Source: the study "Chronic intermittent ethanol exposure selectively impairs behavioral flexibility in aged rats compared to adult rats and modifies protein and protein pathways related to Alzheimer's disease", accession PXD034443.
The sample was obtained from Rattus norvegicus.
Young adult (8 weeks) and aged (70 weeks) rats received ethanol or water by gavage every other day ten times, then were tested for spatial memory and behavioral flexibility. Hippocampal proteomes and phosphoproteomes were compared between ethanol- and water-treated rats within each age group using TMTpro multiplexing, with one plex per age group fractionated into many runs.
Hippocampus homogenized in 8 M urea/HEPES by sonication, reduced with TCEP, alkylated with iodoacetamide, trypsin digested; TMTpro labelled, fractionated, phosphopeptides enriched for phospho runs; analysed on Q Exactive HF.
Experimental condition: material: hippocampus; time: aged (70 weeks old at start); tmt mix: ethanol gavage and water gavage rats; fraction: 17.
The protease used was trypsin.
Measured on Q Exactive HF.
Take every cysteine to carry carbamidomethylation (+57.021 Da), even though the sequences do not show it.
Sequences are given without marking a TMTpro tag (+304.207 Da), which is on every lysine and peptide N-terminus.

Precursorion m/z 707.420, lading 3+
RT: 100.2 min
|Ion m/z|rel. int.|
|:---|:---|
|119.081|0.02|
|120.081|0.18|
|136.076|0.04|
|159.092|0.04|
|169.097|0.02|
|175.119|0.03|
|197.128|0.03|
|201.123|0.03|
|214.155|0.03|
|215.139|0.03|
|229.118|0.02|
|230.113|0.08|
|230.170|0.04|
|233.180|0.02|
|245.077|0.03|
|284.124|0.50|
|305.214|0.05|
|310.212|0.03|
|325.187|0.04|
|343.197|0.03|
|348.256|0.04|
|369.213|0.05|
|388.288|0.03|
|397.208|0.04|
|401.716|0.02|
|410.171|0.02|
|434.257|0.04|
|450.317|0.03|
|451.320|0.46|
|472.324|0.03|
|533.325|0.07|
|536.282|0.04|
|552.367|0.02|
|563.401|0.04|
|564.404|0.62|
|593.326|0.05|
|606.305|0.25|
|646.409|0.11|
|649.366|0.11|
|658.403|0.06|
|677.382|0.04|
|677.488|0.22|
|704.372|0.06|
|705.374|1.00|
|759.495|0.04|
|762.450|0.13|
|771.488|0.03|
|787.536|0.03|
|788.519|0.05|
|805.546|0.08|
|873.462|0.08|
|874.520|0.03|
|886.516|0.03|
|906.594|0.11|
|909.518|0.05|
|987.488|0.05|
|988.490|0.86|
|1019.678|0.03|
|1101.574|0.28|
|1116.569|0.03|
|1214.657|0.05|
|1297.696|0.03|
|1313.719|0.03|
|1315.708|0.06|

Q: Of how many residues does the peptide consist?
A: 14 residues.

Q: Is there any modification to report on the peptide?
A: No.

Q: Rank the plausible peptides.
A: GEDVPADILTQILK [0.99]

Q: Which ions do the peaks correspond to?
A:
int(PA)	169.097
int(VP)	197.128
int(DI-CO)	201.123
int(LT)	215.139
int(DI)	229.118
int(TQ)	230.113
int(ED)	245.077
int(PAD)	284.124
tag ion	305.214
int(LTQ-H2O)	325.187
int(LTQ)	343.197
int(PADI)	397.208
y1	451.320
y2	564.404
b3	606.305
a4	677.382
y3	677.488
b4	705.374
y4-H2O	787.536
y4-NH3	788.519
y4	805.546
b6	873.462
y5	906.594
b7	988.490
y6	1019.678
b8	1101.574
b9	1214.657
b10-H2O	1297.696
b10	1315.708

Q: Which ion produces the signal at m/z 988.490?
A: m/z 988.490 is b7: the first 7 residues (GEDVPAD), charge 1+.

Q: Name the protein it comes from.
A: Cytochrome P450, family 46, subfamily a, polypeptide 1 (Cyp46a1, A0ABK0LFA2), residues 268 to 281; it is shared, with other genes numbering 1.

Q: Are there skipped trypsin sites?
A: The peptide contains none.